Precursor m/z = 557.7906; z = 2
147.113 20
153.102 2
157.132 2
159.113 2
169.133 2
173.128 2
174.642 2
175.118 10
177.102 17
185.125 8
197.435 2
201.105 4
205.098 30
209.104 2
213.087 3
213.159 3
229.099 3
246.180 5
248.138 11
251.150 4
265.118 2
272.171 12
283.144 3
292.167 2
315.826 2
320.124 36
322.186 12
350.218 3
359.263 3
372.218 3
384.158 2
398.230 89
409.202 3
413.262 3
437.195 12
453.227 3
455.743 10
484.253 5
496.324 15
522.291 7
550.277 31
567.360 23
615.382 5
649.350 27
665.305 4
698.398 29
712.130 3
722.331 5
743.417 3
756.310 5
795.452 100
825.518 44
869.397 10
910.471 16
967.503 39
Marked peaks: 147.113 y1 +K; 246.180 y2 +V; 359.263 y3 +L; 496.324 y4 +H; 567.360 y5 +A; 698.398 y6 +M; 795.452 y7 +P; 398.230 y7 2+; 910.471 y8 +D; 455.743 y8 2+; 967.503 y9 +G; 484.253 y9 2+; 205.098 b2 +FG; 320.124 b3 +D; 756.310 b7; 869.397 b8 +L; 177.102 a2; 201.105 int PM-CO; 209.104 int AH; 213.087 int DP; 213.159 int LV; 229.099 int PM; 251.150 int HL; 322.186 int AHL; 350.218 int HLV; 437.195 int PMAH; 453.227 int MAHL; 550.277 int PMAHL; 649.350 int PMAHLV
Possible sequences:
1) FGDPMAHLVK 99%
Elemental formula: C51H79N13O13S
Precursor error: +2.3 ppm
Cleavages seen: 9 of 9
Precursor neutral mass: 1113.567 Da

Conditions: Sample species: Arabidopsis thaliana. Digestion protease: trypsin.